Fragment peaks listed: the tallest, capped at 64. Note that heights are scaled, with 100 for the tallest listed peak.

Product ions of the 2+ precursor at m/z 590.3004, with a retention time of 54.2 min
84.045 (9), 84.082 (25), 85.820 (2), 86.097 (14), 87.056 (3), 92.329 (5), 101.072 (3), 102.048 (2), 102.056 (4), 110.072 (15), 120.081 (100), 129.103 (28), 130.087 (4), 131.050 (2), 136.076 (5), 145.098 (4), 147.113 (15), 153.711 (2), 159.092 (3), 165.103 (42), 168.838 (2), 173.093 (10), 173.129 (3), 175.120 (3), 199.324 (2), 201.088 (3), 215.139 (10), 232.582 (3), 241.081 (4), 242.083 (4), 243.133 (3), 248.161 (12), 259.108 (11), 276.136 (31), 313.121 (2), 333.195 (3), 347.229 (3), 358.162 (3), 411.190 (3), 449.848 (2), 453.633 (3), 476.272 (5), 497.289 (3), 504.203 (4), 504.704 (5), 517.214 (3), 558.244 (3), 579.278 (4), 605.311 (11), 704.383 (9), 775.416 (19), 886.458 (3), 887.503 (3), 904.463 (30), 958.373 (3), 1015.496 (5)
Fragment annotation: 147.113: y1 +K | 248.161: y2 +T | 347.229: y3 +V | 476.272: y4 +E | 605.311: y5 +E | 704.383: y6 +V | 775.416: y7 +A | 904.463: y8 +E | 276.136: b2 +FQ | 129.103: y1-H2O | 130.087: y1-NH3 | 886.458: y8-H2O | 1015.496: y9-NH3 | 259.108: b2-NH3 | 173.093: int EA-CO | 201.088: int EA | 358.162: int VEE | 84.045: imm E-H2O | 84.082: imm K-NH3 | 101.072: imm Q | 102.056: imm E | 120.081: imm F
Putative peptide: FQEAVEEVTK
Certainty: 0.99
Molecular formula: C52H82N12O19
Precursor mass error: +3.7 ppm
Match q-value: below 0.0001
Source protein: Endoplasmic reticulum mannosyl-oligosaccharide 1,2-alpha-mannosidase (Man1b1, A2AJ15)
Protein positions: 376-385
Taxon: Mus musculus
Precursor neutral mass: 1178.586 Da

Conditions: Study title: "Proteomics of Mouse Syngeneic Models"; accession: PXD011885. Organism(s): Mus musculus. Recorded for this sample: strain: A20; tumor type: B cell lymphoma; extract: membrane-enriched fraction. Protease for the digest: trypsin. The instrument was Q Exactive, and the fragmentation method was HCD.